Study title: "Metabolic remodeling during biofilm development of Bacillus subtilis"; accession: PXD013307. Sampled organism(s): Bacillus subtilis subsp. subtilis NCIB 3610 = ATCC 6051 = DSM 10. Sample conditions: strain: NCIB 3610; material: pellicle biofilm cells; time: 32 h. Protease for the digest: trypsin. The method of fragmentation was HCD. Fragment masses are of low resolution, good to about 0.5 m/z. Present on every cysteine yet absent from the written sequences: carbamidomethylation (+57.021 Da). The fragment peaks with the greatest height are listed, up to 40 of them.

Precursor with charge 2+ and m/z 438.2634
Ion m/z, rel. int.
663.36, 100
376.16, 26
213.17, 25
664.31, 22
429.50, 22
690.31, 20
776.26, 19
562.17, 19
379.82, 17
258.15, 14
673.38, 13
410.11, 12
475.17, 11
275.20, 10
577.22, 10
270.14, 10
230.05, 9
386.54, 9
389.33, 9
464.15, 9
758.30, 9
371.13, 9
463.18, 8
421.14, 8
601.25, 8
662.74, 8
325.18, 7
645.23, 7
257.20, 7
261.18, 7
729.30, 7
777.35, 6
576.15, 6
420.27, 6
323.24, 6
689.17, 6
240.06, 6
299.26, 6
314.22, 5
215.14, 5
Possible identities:
#1 VLTSVTQK (prob. 0.99)
PTMs: none | Chemical formula: C38H70N10O13 | Calculated mass: 874.5124 Da | Precursor mass error: -0.2 ppm | Bond coverage: 7 of 7 | Taxon: Bacillus subtilis | Neutral mass: 874.512 Da
Marked peaks:
mz,ion
275.20,y2 +QK
376.16,y3 +T
475.17,y4 +V
562.17,y5 +S
663.36,y6 +T
776.26,y7 +L
213.17,b2 +VL
314.22,b3 +T
601.25,b6 +SVT
729.30,b7 +Q
257.20,y2-H2O
258.15,y2-NH3
645.23,y6-H2O
758.30,y7-H2O
429.50,parent-H2O²⁺
664.31,y6 isotope
777.35,y7 isotope